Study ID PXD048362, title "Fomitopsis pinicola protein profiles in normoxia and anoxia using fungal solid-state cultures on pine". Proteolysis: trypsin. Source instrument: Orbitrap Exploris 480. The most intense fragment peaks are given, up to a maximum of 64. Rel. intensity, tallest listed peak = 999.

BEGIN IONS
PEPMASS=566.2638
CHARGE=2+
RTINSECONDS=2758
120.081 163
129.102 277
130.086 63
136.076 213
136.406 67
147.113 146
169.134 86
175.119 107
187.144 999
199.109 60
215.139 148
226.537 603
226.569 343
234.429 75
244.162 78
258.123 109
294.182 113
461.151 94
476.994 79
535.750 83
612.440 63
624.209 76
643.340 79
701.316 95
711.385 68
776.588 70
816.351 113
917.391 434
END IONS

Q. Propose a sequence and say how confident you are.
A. TLTDDEYFK - 0.99

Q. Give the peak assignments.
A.
- 147.11: y(1)
- 294.18: y(2)
- 701.32: y(5)
- 917.39: y(7)
- 215.14: b(2)
- 129.10: y(1)-H2O
- 130.09: y(1)-NH3
- 187.14: a(2)
- 461.15: TDDE internal
- 120.08: imm F
- 136.08: imm Y